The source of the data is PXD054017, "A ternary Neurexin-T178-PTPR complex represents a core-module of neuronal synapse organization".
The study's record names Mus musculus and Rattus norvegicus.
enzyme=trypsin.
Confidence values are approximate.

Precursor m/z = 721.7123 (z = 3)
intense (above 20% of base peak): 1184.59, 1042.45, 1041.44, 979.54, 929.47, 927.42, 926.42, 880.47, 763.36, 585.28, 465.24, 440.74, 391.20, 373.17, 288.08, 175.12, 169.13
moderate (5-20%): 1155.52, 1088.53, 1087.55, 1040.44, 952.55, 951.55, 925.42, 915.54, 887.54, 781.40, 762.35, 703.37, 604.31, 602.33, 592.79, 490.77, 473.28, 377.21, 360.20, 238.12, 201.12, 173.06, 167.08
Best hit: SRPPM[Oxidation]PVVVPSAPEVQEATR (90%)
Mods: oxidation on M5
Monoisotopic mass: 2162.1154 Da
Matched intensity: 38%
Order taken from the database: S1-M5, P6-V7, S11-A12, P13-E14, Q16-T19
Interpreted peaks: 175.12 is y1 | 604.31 is y5 | 703.37 is y6 | 929.47 is y8 | 465.24 is y8 2+ | 1087.55 is y10 | 1184.59 is y11 | 592.79 is y11 2+ | 585.28 is b5 | 781.40 is b7 | 391.20 is b7 2+ | 880.47 is b8 | 440.74 is b8 2+ | 979.54 is b9 | 915.54 is b9-CH4SO